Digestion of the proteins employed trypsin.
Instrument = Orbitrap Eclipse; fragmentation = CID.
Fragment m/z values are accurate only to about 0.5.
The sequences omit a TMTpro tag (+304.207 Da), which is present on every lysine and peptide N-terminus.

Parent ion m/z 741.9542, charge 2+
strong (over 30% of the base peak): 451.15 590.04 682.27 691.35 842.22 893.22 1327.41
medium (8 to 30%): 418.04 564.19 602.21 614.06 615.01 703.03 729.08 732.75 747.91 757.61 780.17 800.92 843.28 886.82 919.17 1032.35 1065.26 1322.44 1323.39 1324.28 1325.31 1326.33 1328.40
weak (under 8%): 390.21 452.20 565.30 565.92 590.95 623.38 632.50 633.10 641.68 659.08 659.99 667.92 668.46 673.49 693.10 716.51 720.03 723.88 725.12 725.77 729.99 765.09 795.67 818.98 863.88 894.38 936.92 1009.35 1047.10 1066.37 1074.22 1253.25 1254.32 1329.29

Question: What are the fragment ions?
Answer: 418.04 (b1); 451.15 (y1); 452.20 (y1 13C); 564.19 (y2); 565.30 (y2 13C); 590.04 (b3); 590.95 (b3 13C); 693.10 (y3); 703.03 (b4); 732.75 (precursor-H2O 2+); 780.17 (y4); 893.22 (y5); 894.38 (y5 13C); 919.17 (b6); 1032.35 (b7); 1065.26 (y7); 1066.37 (y7 13C)

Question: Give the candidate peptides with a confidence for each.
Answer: IGDLSELK
Probability: 0.98

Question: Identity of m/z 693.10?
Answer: The m/z 693.10 peak is y3, meaning the last 3 residues (ELK), charge 1+.

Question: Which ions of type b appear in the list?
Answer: b1, b3, b4, b6 and b7.

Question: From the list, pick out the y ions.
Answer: y1, y2, y3, y4, y5 and y7.

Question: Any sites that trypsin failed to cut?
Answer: No missed cleavages.